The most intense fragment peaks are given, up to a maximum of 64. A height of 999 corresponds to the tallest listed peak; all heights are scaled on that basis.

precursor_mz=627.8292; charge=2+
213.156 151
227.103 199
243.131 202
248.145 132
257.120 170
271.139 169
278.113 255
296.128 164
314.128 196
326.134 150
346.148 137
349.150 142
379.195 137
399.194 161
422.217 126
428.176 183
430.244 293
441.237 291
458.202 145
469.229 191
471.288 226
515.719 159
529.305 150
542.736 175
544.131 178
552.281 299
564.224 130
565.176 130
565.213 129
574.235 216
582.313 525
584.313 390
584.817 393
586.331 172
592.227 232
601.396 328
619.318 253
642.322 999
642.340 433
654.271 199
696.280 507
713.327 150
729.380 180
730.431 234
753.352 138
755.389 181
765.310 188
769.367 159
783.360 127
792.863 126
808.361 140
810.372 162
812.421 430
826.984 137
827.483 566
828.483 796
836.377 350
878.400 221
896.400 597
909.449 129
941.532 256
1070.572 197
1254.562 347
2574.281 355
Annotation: 601.396 y5, 730.431 y6, 827.483 y7, 941.532 y8, 1070.572 y9, 584.313 y10 2+, 428.176 b4, 654.271 b6, 896.400 b8, 296.128 b3-H2O, 765.310 b7-H2O, 878.400 b8-H2O, 619.318 precursor-NH3 2+, 469.229 internal PEEL, 582.313 internal PEELL, 696.280 internal PENPEE, 584.817 y10 2+ isotope
Matches: {"SPENPEELLVK": "99%"}
PTMs: none | Chemical formula: C55H91N13O20 | Mass error: -5.2 ppm | Backbone bonds with an ion: 7 of 10 | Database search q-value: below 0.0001 | Stretches of unproven order: E7-L8, L9-K11

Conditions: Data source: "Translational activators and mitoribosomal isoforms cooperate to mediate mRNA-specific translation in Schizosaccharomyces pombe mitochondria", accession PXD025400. Derived from Schizosaccharomyces pombe 927. Experimental condition: material: mitochondria; extract: anti-cMyc immunoprecipitate. Proteolytic enzyme: trypsin. Source instrument: timsTOF Pro.